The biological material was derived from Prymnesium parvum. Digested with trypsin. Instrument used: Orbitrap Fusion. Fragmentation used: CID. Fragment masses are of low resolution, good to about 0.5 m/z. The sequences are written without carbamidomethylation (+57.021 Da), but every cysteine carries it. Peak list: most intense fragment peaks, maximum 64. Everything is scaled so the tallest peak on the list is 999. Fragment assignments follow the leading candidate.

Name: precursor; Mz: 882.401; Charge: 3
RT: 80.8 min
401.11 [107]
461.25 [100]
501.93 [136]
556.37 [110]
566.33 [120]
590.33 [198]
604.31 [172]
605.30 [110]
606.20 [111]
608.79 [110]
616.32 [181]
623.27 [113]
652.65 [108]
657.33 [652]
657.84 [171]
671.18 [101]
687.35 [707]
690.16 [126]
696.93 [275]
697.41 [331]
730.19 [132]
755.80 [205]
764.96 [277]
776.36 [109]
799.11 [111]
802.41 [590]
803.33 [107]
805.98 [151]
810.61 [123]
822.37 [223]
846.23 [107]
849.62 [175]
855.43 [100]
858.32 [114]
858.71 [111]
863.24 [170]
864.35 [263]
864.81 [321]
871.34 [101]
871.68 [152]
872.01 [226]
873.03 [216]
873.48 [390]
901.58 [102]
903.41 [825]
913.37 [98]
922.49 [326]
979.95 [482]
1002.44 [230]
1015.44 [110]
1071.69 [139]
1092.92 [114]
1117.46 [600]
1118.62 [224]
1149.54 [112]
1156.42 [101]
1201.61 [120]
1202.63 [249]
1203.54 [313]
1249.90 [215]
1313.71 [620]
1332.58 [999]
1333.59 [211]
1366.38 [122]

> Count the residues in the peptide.
Peptide length = 23 residues.

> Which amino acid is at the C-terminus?
K = lysine.

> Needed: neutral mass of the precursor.
2644.181 Da, where the mass equals 3 times (m/z − 1.00728).

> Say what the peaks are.
461.25 is y(3) +WQK, 590.33 is y(4) +E, 687.35 is y(5) +P, 802.41 is y(6) +D, 903.41 is y(7) +T, 1002.44 is y(8) +V, 501.93 is y(8)²⁺, 1117.46 is y(9) +D, 608.79 is y(10)²⁺ +V, 1313.71 is y(11) +P, 657.33 is y(11)²⁺, 1015.44 is y(17)²⁺, 616.32 is b(6), 1203.54 is b(11), 1332.58 is b(12) +E, 764.96 is b(14)²⁺ +PV, 822.37 is b(15)²⁺ +D, 872.01 is b(16)²⁺ +V, 922.49 is b(17)²⁺ +T, 979.95 is b(18)²⁺ +D, 1092.92 is b(20)²⁺ +PE, 913.37 is b(17)-H2O²⁺, 803.33 is y(6) iso1, 1118.62 is y(9) iso1, 1333.59 is b(12) iso1

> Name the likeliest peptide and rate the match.
SKAEAELEDTEEPVDVTDPEWQK (99%)